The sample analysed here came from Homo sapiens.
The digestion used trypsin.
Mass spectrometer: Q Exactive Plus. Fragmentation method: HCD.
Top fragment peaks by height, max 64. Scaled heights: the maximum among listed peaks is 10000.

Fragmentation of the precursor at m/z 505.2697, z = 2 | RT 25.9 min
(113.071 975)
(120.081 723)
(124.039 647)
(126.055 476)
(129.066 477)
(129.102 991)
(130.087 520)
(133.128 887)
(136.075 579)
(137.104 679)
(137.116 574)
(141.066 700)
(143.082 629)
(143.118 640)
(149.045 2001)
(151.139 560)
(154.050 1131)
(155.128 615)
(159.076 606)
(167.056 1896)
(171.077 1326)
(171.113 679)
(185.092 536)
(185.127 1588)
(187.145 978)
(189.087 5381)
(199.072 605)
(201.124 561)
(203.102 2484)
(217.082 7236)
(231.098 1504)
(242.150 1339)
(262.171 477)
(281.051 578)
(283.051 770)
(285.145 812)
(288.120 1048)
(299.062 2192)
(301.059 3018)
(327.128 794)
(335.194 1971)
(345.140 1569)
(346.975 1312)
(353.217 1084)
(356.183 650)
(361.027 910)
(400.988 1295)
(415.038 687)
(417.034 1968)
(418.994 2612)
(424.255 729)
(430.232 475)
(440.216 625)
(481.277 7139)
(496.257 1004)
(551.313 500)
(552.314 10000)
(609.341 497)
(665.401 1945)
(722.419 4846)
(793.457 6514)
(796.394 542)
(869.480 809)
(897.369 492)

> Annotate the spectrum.
185.127 → y1
353.217 → y3
424.255 → y4
481.277 → y5
552.314 → y6
665.401 → y7
722.419 → y8
793.457 → y9
217.082 → b2
288.120 → b3
345.140 → b4
199.072 → b2-H2O
327.128 → b4-H2O
440.216 → b5-H2O
189.087 → a2
129.066 → internal AG
143.118 → internal GL-CO
171.113 → internal GL
242.150 → internal AGL

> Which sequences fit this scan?
SEAGLAGAPAR(+10)
Confidence in the match: 99%